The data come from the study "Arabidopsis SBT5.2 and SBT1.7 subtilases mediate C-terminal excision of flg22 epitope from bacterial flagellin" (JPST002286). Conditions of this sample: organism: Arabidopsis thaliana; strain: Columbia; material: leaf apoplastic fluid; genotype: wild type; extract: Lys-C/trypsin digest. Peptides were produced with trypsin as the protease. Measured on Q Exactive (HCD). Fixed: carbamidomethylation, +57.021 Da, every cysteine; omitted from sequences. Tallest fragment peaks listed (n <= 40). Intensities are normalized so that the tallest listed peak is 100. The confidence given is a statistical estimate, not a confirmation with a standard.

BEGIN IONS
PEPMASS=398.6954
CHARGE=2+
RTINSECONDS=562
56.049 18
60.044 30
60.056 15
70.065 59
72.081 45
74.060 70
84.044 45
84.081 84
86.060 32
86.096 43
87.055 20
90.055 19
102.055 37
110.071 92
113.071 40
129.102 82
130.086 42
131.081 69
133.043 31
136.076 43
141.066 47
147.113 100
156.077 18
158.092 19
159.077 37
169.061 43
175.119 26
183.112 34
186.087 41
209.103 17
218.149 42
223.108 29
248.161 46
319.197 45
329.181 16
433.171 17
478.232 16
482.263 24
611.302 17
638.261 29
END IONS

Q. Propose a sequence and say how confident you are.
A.
1. ANEYATK (confidence 99%)

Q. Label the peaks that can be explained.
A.
mz,ion
147.11,y1
84.08,immonium K-NH3
129.10,y1-H2O
74.06,immonium T
248.16,y2
319.20,y3
84.04,immonium E-H2O
169.06,b2-NH3
136.08,immonium Y
130.09,y1-NH3
186.09,b2
102.06,immonium E
482.26,y4
87.06,immonium N
158.09,a2
611.30,y5

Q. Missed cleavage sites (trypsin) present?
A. It has none.